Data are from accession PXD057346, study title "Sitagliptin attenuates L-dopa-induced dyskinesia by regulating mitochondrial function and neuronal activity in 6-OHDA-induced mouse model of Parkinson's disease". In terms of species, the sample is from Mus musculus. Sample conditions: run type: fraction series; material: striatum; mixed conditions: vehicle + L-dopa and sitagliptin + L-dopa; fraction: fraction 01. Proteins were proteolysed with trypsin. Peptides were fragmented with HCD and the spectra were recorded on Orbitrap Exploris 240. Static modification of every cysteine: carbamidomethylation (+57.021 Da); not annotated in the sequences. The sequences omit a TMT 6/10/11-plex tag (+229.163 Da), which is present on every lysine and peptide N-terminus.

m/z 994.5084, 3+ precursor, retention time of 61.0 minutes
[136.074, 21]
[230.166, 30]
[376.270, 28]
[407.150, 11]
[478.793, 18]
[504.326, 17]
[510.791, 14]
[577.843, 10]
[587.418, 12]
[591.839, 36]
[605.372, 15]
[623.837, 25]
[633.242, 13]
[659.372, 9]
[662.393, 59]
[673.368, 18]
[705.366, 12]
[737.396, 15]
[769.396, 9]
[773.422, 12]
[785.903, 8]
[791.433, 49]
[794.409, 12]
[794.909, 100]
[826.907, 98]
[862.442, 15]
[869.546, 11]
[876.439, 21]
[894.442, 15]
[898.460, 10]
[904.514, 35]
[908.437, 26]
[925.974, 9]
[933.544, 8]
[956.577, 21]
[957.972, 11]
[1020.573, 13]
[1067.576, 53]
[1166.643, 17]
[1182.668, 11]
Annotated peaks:
- 376.270: y1
- 504.326: y2
- 605.372: y3
- 662.393: y4
- 791.433: y5
- 904.514: y6
- 1067.576: y7
- 1166.643: y8
- 587.418: b1
- 933.544: b4
- 1020.573: b5
- 510.791: b5^2+
- 623.837: b7^2+
- 705.366: b8^2+
- 769.396: b9^2+
- 826.907: b10^2+
- 908.437: b11^2+
- 957.972: b12^2+
- 773.422: y5-18
- 869.546: b4-64
- 956.577: b5-64
- 1182.668: b7-64
- 407.150: internal YQD
- 633.242: internal PEYQD
- 136.074: Imm-Y
- 230.166: tag ion
Possible identities:
1. KM[Oxidation]QASPEYQDYVYLEGTQK | near certain, 99%
Monoisotopic mass: 2980.5461 Da | Precursor error: -14.3 ppm | Bond coverage: 15 of 18 | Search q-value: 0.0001 | Protein match: Rho GTPase-activating protein 35 (Arhgap35, Q91YM2) | Position in protein: 298-316 | Residues the ladder does not order: M2-A4, P6-E7